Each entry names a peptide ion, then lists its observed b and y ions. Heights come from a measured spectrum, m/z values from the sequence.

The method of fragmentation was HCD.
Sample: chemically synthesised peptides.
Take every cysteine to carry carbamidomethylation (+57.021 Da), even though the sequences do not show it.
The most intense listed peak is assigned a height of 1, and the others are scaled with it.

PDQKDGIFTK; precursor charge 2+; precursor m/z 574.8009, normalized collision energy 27
468.761, 1.000 y8(2+)
526.275, 1.000 y9(2+)
680.361, 0.821 y6
213.087, 0.762 b2
936.515, 0.667 y8
808.456, 0.619 y7
248.160, 0.571 y2
565.334, 0.548 y5
341.146, 0.524 b3
1051.542, 0.524 y9
147.113, 0.512 y1
395.229, 0.464 y3
901.441, 0.440 b8
584.267, 0.298 b5
754.373, 0.274 b7
1002.489, 0.274 b9
451.224, 0.083 b8(2+)
501.748, 0.083 b9(2+)
508.313, 0.036 y4
641.289, 0.024 b6

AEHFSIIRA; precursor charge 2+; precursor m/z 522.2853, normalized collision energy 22
422.245, 1.000 y7(2+)
706.425, 0.340 y6
338.146, 0.260 b3
559.356, 0.240 y5
477.761, 0.150 b8(2+)
486.767, 0.140 y8(2+)
485.214, 0.100 b4
843.484, 0.100 y7
201.087, 0.070 b2
359.240, 0.040 y3
798.414, 0.040 b7
246.156, 0.030 y2
472.324, 0.030 y4

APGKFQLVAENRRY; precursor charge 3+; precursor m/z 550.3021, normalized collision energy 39
740.905, 1.000 y12(2+)
648.346, 0.790 y10(2+)
574.812, 0.350 y9(2+)
712.394, 0.240 y11(2+)
169.097, 0.120 b2
789.431, 0.120 y13(2+)
510.783, 0.050 y8(2+)
304.667, 0.030 y4(2+)
226.119, 0.020 b3
454.241, 0.020 y7(2+)
494.283, 0.020 y3
521.290, 0.020 b10(2+)
501.282, 0.010 b5
737.369, 0.010 y5

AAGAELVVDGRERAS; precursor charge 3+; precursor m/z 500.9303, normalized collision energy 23
679.855, 1.000 y13(2+)
615.826, 0.250 y11(2+)
143.081, 0.170 b2
551.304, 0.150 y10(2+)
494.762, 0.100 y9(2+)
715.373, 0.100 y14(2+)
651.344, 0.090 y12(2+)
200.103, 0.060 b3
271.140, 0.040 b4
338.180, 0.040 y6(2+)
445.228, 0.040 y8(2+)
400.183, 0.020 b5

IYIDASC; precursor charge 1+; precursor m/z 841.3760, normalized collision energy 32
277.155, 1.000 b2
266.081, 0.570 y2
179.048, 0.410 y1
337.118, 0.170 y3
505.266, 0.150 b4
565.229, 0.090 y5
452.145, 0.070 y4

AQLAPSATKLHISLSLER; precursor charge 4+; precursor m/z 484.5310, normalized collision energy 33
517.967, 1.000 y14(3+)
704.394, 0.660 y6
727.920, 0.640 y13(2+)
776.446, 0.500 y14(2+)
200.103, 0.330 b2
504.278, 0.290 y4
954.537, 0.270 y8
684.404, 0.250 y12(2+)
817.478, 0.230 y7
617.362, 0.220 y5
648.885, 0.180 y11(2+)
175.119, 0.140 y1
1067.621, 0.130 y9
598.362, 0.090 y10(2+)
541.646, 0.080 y15(3+)
811.965, 0.080 y15(2+)
313.187, 0.070 b3
417.246, 0.060 y3
477.772, 0.050 y8(2+)
485.616, 0.040 y13(3+)
534.314, 0.040 y9(2+)
304.162, 0.030 y2
1195.716, 0.020 y10

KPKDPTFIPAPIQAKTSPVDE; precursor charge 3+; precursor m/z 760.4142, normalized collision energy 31
927.530, 1.000 b8
592.812, 0.830 y11(2+)
263.087, 0.540 y2
1184.616, 0.480 y11
814.446, 0.470 b7
1095.620, 0.430 b10
676.856, 0.370 y13(2+)
464.269, 0.360 b8(2+)
974.479, 0.310 y9
548.313, 0.290 b10(2+)
846.420, 0.290 y8
1352.706, 0.280 y13
148.060, 0.270 y1
459.209, 0.270 y4
512.795, 0.230 b9(2+)
407.727, 0.210 b7(2+)
775.383, 0.170 y7
469.277, 0.130 b4
1087.563, 0.110 y10
1255.653, 0.100 y12
596.840, 0.090 b11(2+)
628.330, 0.090 y12(2+)
1009.078, 0.090 b19(2+)
226.155, 0.080 b2
546.241, 0.070 y5
667.377, 0.070 b6
911.017, 0.070 b17(2+)
1066.591, 0.060 b20(2+)
566.330, 0.040 b5
653.382, 0.040 b12(2+)
752.930, 0.040 b14(2+)
354.250, 0.030 b3
717.411, 0.030 b13(2+)
733.398, 0.030 y14(2+)
867.501, 0.030 b16(2+)
1024.583, 0.030 b9
1305.757, 0.030 b12
487.743, 0.020 y9(2+)
647.288, 0.020 y6
816.977, 0.020 b15(2+)
362.156, 0.010 y3